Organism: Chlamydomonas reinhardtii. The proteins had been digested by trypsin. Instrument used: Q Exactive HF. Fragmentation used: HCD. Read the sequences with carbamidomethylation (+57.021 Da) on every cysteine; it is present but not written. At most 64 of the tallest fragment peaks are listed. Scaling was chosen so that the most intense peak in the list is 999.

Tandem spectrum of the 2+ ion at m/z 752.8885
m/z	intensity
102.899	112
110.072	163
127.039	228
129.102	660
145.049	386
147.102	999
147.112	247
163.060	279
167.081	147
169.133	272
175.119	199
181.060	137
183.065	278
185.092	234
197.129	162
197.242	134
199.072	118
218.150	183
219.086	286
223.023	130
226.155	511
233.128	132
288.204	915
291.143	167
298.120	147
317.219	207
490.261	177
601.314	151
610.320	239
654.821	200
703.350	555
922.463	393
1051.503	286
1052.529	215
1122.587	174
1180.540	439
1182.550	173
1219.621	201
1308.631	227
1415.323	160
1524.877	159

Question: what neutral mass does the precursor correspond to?
Computed: 1503.762 Da. Method: (m/z − 1.00728) × 2.

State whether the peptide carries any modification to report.
None.

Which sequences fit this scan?
VPKEETTMVSDLR (prob. 99%)

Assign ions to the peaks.
| m/z | ion |
|---|---|
| 175.119 | y1 |
| 288.204 | y2 |
| 490.261 | y4 |
| 922.463 | y8 |
| 1051.503 | y9 |
| 1180.540 | y10 |
| 1308.631 | y11 |
| 654.821 | y11^2 |
| 703.350 | y12^2 |
| 197.129 | b2 |
| 169.133 | a2 |